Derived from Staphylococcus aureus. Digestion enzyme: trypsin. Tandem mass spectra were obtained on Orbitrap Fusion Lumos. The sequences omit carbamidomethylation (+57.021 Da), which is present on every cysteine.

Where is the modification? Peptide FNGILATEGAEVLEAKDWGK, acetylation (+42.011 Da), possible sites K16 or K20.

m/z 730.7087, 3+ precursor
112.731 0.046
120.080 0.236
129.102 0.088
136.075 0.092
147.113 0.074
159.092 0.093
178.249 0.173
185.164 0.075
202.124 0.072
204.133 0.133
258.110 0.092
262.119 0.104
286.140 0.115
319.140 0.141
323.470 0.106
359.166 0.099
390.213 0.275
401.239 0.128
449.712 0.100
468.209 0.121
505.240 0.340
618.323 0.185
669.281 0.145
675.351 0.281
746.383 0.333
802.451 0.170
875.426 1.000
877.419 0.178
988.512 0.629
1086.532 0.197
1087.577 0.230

Putting the modification on K16 matches y2 at 204.133, y3 at 390.213 and y4 at 505.240; putting it on K20 does not. It is on K16, making the peptide FNGILATEGAEVLEAK[Acetyl]DWGK.

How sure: fairly high
Fragment assignments: 147.113: y1; 204.133: y2; 390.213: y3; 505.240: y4; 675.351: y5; 746.383: y6; 875.426: y7; 988.512: y8; 1087.577: y9; 262.119: b2; 319.140: b3; 129.102: y1-H2O; 258.110: internal EGA; 286.140: internal K[Acetyl]D; 120.080: immonium F; 159.092: immonium W